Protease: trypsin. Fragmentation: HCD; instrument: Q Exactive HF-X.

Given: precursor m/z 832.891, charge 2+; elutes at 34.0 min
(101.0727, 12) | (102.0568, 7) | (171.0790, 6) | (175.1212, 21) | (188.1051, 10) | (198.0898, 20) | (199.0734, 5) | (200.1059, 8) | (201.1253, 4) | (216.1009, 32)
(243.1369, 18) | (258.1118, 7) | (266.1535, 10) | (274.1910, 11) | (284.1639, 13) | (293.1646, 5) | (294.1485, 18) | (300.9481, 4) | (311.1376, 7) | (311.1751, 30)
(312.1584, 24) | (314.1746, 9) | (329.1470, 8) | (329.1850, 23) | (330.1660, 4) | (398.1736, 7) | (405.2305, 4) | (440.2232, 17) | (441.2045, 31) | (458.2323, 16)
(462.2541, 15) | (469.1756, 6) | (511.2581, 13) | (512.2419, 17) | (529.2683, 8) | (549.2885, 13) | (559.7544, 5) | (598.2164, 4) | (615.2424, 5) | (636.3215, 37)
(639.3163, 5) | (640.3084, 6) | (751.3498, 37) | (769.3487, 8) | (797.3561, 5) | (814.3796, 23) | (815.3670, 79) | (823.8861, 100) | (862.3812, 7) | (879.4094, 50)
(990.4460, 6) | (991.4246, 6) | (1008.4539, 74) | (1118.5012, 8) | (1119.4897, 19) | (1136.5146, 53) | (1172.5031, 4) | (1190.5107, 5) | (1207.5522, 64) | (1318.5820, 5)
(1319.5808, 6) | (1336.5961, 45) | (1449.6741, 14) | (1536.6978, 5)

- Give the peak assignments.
  175.12 (y_1 +R) | 274.19 (y_2 +V) | 405.23 (y_3 +M) | 462.25 (y_4 +G) | 549.29 (y_5 +S) | 636.32 (y_6 +S) | 751.35 (y_7 +D) | 879.41 (y_8 +Q) | 1008.45 (y_9 +E) | 1136.51 (y_10 +Q) | 1207.55 (y_11 +A) | 1336.60 (y_12 +E) | 1449.67 (y_13 +I) | 216.10 (b_2 +QS) | 329.19 (b_3 +I) | 458.23 (b_4 +E) | 529.27 (b_5 +A) | 862.38 (y_8-NH3) | 990.45 (y_9-H2O) | 991.42 (y_9-NH3) | 1118.50 (y_10-H2O) | 1119.49 (y_10-NH3) | 559.75 (y_10-H2O 2+) | 1318.58 (y_12-H2O) | 1319.58 (y_12-NH3) | 198.09 (b_2-H2O) | 199.07 (b_2-NH3) | 311.18 (b_3-H2O) | 312.16 (b_3-NH3) | 440.22 (b_4-H2O) | 441.20 (b_4-NH3) | 511.26 (b_5-H2O) | 512.24 (b_5-NH3) | 639.32 (b_6-H2O) | 769.35 (b_7-NH3) | 101.07 (a_1) | 188.11 (a_2) | 823.89 (parent-H2O 2+) | 200.11 (int. AQ) | 201.13 (int. SI) | 243.14 (int. IE) | 258.11 (int. QE) | 311.14 (int. EAQ-H2O) | 314.17 (int. IEA) | 329.15 (int. EAQ) | 102.06 (Imm-E)

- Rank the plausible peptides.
  QSIEAQEQDSSGMVR
Estimated confidence: 0.99
Lower-ranked matches: nothing close

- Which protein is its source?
  Phosphate-binding protein (KII88_03245, A0AB35FYB1, Leuconostoc gelidum), residues 178 to 192 (shared; other genes: 2).